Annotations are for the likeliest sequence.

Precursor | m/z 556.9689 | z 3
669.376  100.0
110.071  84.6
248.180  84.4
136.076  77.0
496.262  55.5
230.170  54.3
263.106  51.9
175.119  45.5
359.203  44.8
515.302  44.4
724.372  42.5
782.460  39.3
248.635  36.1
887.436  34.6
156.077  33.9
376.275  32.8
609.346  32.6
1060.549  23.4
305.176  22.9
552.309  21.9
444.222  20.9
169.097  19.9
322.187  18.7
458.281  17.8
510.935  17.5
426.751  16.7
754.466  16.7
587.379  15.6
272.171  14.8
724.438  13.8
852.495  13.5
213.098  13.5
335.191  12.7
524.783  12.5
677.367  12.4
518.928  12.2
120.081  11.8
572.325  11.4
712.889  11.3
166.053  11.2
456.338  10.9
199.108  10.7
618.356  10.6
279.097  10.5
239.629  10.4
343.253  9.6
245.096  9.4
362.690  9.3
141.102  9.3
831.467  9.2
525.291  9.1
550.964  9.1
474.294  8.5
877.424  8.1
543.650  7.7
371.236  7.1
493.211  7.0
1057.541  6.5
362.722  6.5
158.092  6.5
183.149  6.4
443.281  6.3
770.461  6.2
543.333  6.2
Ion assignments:
175.119  y1 +R
272.171  y2 +P
359.203  y3 +S
496.262  y4 +H
248.635  y4++
609.346  y5 +I
305.176  y5++
724.372  y6 +D
362.690  y6++
887.436  y7 +Y
444.222  y7++
1057.541  y9 +GI
458.281  b2 +[TMT6plex]-EV
515.302  b3 +G
669.376  b5 +PG
782.460  b6 +I
1060.549  b8 +YD
158.092  y1-NH3
239.629  y4-H2O++
754.466  a6
550.964  precursor-H2O+++
279.097  internal-YD
110.071  imm(H)
136.076  imm(Y)
230.170  tag ion
Peptide: [TMT6plex]-EVGPGIYDIHSPR (99%)
Mods: a TMT 6/10/11-plex tag on the N-terminus; Formula: C72[13C]4H118N19[15N]O22; Matched intensity: 59%; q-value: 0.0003; Species: Oceanidesulfovibrio marinus; Precursor neutral mass: 1667.885 Da; Peptide ends: one end was not made by the enzyme; Order taken from the database: E1-V2

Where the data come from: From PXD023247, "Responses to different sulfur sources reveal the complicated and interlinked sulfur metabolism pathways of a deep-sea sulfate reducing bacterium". Taxonomy: Oceanidesulfovibrio marinus. Conditions of this sample: run type: fraction series; strain: CS1; material: cells. Proteins were digested with trypsin. Instrument: Q Exactive Plus; fragmentation: HCD.